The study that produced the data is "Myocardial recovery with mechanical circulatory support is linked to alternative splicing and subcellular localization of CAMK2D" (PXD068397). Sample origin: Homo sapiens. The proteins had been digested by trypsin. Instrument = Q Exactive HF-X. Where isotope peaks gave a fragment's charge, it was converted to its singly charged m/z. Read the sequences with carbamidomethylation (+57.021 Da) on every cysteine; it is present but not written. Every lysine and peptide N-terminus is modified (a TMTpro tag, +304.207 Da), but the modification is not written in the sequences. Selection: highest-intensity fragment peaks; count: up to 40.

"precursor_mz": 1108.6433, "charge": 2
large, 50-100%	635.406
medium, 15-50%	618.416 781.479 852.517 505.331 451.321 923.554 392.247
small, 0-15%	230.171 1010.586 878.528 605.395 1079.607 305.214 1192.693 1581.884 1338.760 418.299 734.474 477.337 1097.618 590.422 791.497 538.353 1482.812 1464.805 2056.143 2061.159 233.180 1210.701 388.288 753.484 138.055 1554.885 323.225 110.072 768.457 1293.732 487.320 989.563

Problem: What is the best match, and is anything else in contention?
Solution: SLIYAASSLQSGVPSK, probability 0.99

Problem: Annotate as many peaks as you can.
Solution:
cleaved tag 305.214
b1 392.247
y1 451.321
a2 477.337
b2-H2O 487.320
b2 505.331
y2 538.353
a3 590.422
b3 618.416
y3 635.406
y4 734.474
a4 753.484
b4 781.479
y5 791.497
b5 852.517
y6 878.528
b6 923.554
y7-NH3 989.563
b7 1010.586
b8-H2O 1079.607
b8 1097.618
b9-H2O 1192.693
b9 1210.701
y10 1293.732
b10 1338.760
b12-H2O 1464.805
b12 1482.812
b13 1581.884